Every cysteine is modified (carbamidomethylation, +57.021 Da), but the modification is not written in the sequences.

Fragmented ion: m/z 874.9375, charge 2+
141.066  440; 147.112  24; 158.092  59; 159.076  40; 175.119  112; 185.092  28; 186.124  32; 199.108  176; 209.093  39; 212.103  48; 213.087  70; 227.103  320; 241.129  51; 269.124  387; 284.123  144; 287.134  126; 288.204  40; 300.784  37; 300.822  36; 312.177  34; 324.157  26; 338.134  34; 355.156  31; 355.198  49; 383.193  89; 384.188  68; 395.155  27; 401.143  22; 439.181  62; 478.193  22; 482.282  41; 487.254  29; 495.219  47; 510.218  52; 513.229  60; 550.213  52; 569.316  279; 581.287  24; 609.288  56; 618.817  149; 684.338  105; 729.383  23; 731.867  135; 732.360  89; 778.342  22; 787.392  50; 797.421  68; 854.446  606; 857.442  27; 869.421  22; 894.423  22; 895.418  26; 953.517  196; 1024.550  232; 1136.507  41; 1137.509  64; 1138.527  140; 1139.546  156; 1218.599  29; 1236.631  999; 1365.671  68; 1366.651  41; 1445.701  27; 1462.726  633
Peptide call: GTQPEPDAVGLDSGHIR
Confidence: 90%
Elemental formula: C73H117N23O27
Mass error: +6.6 ppm
Matched intensity: 83%
Bonds covered: 13 of 16
From protein: Thiosulfate sulfurtransferase (Tst, P24329)
Location: 190-206
Organism: Rattus norvegicus
Precursor neutral mass: 1747.860 Da
Cleavage: one end was not made by the enzyme
Fragment matches: 175.119 -> y1, 288.204 -> y2, 482.282 -> y4, 569.316 -> y5, 684.338 -> y6, 797.421 -> y7, 854.446 -> y8, 953.517 -> y9, 1024.550 -> y10, 1236.631 -> y12, 618.817 -> y12^2, 1365.671 -> y13, 1462.726 -> y14, 731.867 -> y14^2, 159.076 -> b2, 287.134 -> b3, 384.188 -> b4, 513.229 -> b5, 895.418 -> b9, 158.092 -> y1-NH3, 1445.701 -> y14-NH3, 141.066 -> b2-H2O, 269.124 -> b3-H2O, 495.219 -> b5-H2O, 778.342 -> b8-H2O, 185.092 -> PD-CO internal, 199.108 -> PE-CO internal, 209.093 -> PE-H2O internal, 213.087 -> PD internal, 227.103 -> PE internal, 284.123 -> PDA internal, 324.157 -> PEP internal, 383.193 -> PDAV internal, 439.181 -> PEPD internal, 510.218 -> PEPDA internal, 609.288 -> PEPDAV internal

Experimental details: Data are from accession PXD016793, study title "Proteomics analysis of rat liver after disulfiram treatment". The analysed material came from Rattus norvegicus. The sample: strain: Sprague-Dawley; material: liver; treatment: disulfiram; dose: 100 mg/kg body weight; medium: standard diet; time: 12 weeks. Digestion of the proteins employed trypsin. Run on Q Exactive, fragmented with HCD.